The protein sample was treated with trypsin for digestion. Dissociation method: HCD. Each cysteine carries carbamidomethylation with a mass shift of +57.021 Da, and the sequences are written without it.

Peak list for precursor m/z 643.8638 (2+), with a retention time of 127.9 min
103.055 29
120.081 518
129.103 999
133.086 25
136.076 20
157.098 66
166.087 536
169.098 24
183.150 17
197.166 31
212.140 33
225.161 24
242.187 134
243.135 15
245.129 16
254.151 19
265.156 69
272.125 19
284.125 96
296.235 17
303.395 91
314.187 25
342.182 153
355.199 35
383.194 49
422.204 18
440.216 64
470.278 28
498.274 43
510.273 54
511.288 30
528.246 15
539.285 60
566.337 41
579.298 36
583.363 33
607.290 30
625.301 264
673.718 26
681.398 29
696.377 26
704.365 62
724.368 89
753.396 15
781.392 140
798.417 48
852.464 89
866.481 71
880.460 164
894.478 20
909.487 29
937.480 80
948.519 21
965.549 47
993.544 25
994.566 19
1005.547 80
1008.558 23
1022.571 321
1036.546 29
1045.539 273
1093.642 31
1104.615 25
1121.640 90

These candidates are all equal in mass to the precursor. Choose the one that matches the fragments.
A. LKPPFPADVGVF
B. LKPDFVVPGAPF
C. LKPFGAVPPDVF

Chosen: A (LKPPFPADVGVF). Per candidate, the matched b and y ions number 10 for A, 4 for B and 6 for C.

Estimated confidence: confident
Interpreted peaks: 166.09: y(1) +F, 265.16: y(2) +V, 704.37: y(7), 1045.54: y(10) +PPF, 242.19: b(2) +LK, 583.36: b(5) +PPF, 866.48: b(8) +PAD, 965.55: b(9) +V, 1022.57: b(10) +G, 1121.64: b(11) +V, 225.16: b(2)-NH3, 566.34: b(5)-NH3, 948.52: b(9)-NH3, 1005.55: b(10)-NH3, 1104.62: b(11)-NH3, 1093.64: a(11), 129.10: int. VG-CO, 157.10: int. VG, 169.10: int. PA, 245.13: int. PF, 272.13: int. DVG, 284.13: int. PAD, 342.18: int. PPF, 383.19: int. PADV, 440.22: int. PADVG, 470.28: int. KPPF, 510.27: int. PPFPA, 528.25: int. PFPAD, 539.29: int. PADVGV, 625.30: int. PPFPAD, 120.08: Imm-F